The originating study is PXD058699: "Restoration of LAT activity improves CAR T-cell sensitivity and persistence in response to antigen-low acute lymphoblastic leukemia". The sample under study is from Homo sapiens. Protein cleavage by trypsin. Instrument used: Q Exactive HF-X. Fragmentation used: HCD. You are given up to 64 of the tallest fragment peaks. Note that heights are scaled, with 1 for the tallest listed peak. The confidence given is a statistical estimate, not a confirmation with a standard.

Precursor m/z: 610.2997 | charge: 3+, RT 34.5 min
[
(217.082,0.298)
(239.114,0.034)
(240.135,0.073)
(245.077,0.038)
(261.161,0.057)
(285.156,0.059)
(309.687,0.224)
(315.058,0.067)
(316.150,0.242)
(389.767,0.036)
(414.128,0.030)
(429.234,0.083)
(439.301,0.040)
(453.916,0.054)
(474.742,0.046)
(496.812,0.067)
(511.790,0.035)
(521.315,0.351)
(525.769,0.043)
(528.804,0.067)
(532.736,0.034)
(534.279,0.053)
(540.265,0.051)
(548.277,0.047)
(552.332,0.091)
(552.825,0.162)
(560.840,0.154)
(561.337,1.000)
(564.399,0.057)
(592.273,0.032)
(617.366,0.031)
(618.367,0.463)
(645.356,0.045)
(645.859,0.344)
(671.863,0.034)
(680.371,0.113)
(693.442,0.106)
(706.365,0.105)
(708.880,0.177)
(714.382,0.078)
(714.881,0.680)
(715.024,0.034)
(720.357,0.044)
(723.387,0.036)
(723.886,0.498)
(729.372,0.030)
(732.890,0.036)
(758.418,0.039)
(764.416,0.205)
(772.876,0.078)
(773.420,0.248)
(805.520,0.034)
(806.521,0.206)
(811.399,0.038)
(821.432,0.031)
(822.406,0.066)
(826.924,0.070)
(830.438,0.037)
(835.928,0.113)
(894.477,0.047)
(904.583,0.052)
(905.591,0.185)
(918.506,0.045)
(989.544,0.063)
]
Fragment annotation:
ion	m/z
y5	521.315
y5^2	261.161
y6	618.367
y6^2	309.687
y8	894.477
y9^2	528.804
y11^2	645.859
y13^2	772.876
y14^2	822.406
b3	285.156
b9^2	532.736
y12-H3PO4^2	680.371
y12-H2O^2	720.357
y13-H3PO4^2	723.886
y14-H3PO4^2	773.420
y15-H3PO4^2	830.438
ID: ANVSS[+79.9663]PHR[+6.0201]EFPPATAR[+6.0201]
ID confidence: 98%
Monoisotopic mass: 1827.8820 Da | Bonds covered: 8 of 15 | Protein: Proteasome inhibitor PI31 subunit (PSMF1, Q92530) | Taxon: Homo sapiens